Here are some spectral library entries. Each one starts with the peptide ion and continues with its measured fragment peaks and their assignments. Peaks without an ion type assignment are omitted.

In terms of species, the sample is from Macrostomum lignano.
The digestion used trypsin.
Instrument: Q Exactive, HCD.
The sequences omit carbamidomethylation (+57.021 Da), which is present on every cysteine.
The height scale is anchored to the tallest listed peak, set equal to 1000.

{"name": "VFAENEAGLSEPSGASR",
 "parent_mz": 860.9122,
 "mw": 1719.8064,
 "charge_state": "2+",
 "data": [[102.056, 79, "Imm-E"], [120.081, 382, "Imm-F"], [175.119, 275, "y1+"], [201.087, 148, "int(AE)"], [201.124, 60, "int(LS)"], [219.113, 76, "int(FA)"], [219.149, 514, "a2+"], [226.083, 87, "int(EN-H2O)"], [244.093, 244, "int(EN)"], [247.144, 516, "b2+"], [262.151, 100, "y2+"], [297.119, 105, "int(AEN-H2O)"], [315.130, 272, "int(AEN)"], [318.181, 267, "b3+"], [348.156, 125, "int(FAE)"], [444.173, 91, "int(AENE)"], [544.240, 129, "b5-NH3+"], [557.268, 89, "y6-NH3+"], [561.269, 58, "b5+"], [574.295, 1000, "y6+"], [673.285, 95, "b6-NH3+"], [703.338, 251, "y7+"], [790.370, 704, "y8+"], [903.455, 207, "y9+"], [960.476, 848, "y10+"], [1031.512, 700, "y11+"], [1160.558, 221, "y12+"], [1274.599, 271, "y13+"], [1403.643, 124, "y14+"], [1474.675, 122, "y15+"]]}
Confidence: confident

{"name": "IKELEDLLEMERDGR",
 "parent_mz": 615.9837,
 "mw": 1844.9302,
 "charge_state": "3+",
 "data": [[102.055, 83, "Imm-E"], [175.119, 143, "y1+"], [232.141, 1000, "y2+"], [242.186, 136, "b2+"], [243.134, 124, "y4-H2O++"], [347.167, 50, "y3+"], [358.161, 140, "int(LED)"], [371.229, 125, "b3+"], [382.179, 99, "y6++"], [559.785, 279, "y9++"], [578.289, 146, "y14+++"], [681.820, 158, "y11++"], [738.362, 432, "y12++"], [793.878, 147, "y13-H2O++"], [794.380, 177, "y13-H2O++ M+1"], [802.883, 612, "y13++"], [866.928, 66, "y14++"], [867.433, 110, "y14++ M+1"], [875.371, 53, "y7-NH3+"]]}
Confidence: confident

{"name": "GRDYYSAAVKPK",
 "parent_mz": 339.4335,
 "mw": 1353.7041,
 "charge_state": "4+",
 "data": [[112.087, 23, "Imm-R-NH3"], [115.087, 46, "int(AA-CO)"], [129.102, 349, "y1-H2O+"], [130.086, 29, "y1-NH3+"], [131.082, 264, "int(SA-CO)"], [136.076, 1000, "Imm-Y"], [143.082, 20, "int(AA)"], [147.113, 51, "y1+"], [159.076, 148, "int(SA)"], [197.104, 105, "b2-NH3+"], [214.130, 54, "b2+"], [223.108, 41, "int(YS-CO)"], [226.155, 75, "y2-H2O+"], [228.171, 26, "int(VK)"], [230.114, 52, "int(SAA)"], [233.092, 24, "int(YS-H2O)"], [244.166, 208, "y2+"], [251.103, 33, "int(YS)"], [271.687, 32, "y5++"], [307.205, 31, "y6++"], [312.131, 14, "b3-NH3+"], [329.157, 308, "b3+"], [350.721, 30, "y7++"], [354.250, 15, "y3-H2O+"], [372.260, 73, "y3+"], [435.202, 15, "int(RDY)"], [464.225, 88, "a4+"], [471.329, 57, "y4+"], [492.220, 129, "b4+"], [542.366, 129, "y5+"], [613.403, 38, "y6+"], [700.436, 19, "y7+"]]}
Confidence: confident

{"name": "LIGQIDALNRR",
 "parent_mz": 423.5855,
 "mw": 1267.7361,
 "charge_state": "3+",
 "data": [[101.071, 101, "Imm-Q"], [112.087, 86, "Imm-R-NH3"], [143.118, 166, "int(IG-CO)"], [158.093, 70, "y1-NH3+"], [171.113, 57, "int(IG)"], [175.119, 417, "y1+"], [186.087, 419, "int(GQ)"], [199.181, 812, "a2+"], [227.176, 76, "b2+"], [242.150, 62, "int(QI)"], [299.171, 62, "int(IGQ)"], [315.196, 834, "y5++"], [428.235, 80, "y3-NH3+"], [429.249, 97, "y7++"], [484.767, 59, "y8-NH3++"], [493.279, 56, "y8++"], [521.792, 1000, "y9++"], [578.334, 226, "y10++"], [612.356, 97, "y5-NH3+"], [629.383, 49, "y5+"], [727.385, 157, "y6-NH3+"], [744.412, 50, "y6+"], [840.473, 58, "y7-NH3+"]]}
Confidence: confident

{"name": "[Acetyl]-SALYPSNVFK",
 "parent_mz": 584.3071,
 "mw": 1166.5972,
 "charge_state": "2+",
 "data": [[120.081, 156, "Imm-F"], [129.102, 138, "y1-H2O+"], [130.086, 48, "y1-NH3+"], [136.076, 494, "Imm-Y"], [147.113, 96, "y1+"], [157.134, 113, "int(AL-CO)"], [183.077, 952, "b2-H2O+"], [184.073, 466, "int(SN-H2O)"], [185.092, 45, "int(PS)"], [185.129, 66, "int(AL)"], [186.124, 44, "int(NV-CO)"], [201.087, 399, "b2+"], [202.082, 41, "int(SN)"], [214.119, 48, "int(NV)"], [276.171, 38, "y2-H2O+"], [281.125, 119, "int(PSN-H2O)"], [286.176, 457, "a3+"], [294.181, 187, "y2+"], [299.135, 446, "int(PSN)"], [301.150, 62, "int(SNV)"], [314.171, 581, "b3+"], [346.193, 144, "y6++"], [393.250, 87, "y3+"], [398.204, 479, "int(PSNV)"], [462.199, 59, "int(YPSN)"], [507.293, 100, "y4+"], [545.273, 113, "int(PSNVF)"], [594.325, 124, "y5+"], [673.368, 45, "y6-H2O+"], [674.354, 46, "y6-NH3+"], [691.378, 1000, "y6+"], [854.441, 355, "y7+"]]}
Confidence: confident

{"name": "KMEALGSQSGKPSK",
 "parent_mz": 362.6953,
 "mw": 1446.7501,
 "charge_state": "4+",
 "data": [[101.072, 462, "Imm-Q"], [102.055, 83, "Imm-E"], [117.066, 171, "int(GS-CO)"], [127.050, 149, "int(GS-H2O)"], [129.102, 1000, "y1-H2O+"], [130.086, 149, "y1-NH3+"], [145.061, 174, "int(GS)"], [147.113, 241, "y1+"], [185.092, 67, "int(PS)"], [186.124, 189, "int(GK)"], [198.088, 91, "int(SQ-H2O)"], [216.098, 137, "int(SQ)"], [216.135, 62, "y2-H2O+"], [234.145, 215, "y2+"], [260.143, 100, "b2+"], [261.090, 70, "int(ME)"], [273.156, 61, "int(SGK)"], [283.176, 62, "int(GKP)"], [313.187, 169, "y3-H2O+"], [331.198, 861, "y3+"], [332.128, 152, "int(MEA)"], [357.201, 183, "y7-H2O++"], [357.692, 291, "y7-NH3++"], [371.175, 128, "b3-H2O+"], [389.185, 177, "b3+"], [409.722, 103, "y8++"], [429.228, 136, "y9-H2O++"], [432.228, 64, "a4+"], [438.233, 235, "y9++"], [442.212, 132, "b4-H2O+"], [460.223, 756, "b4+"], [516.315, 195, "y5+"], [603.347, 530, "y6+"], [714.379, 145, "y7-NH3+"]]}
Confidence: confident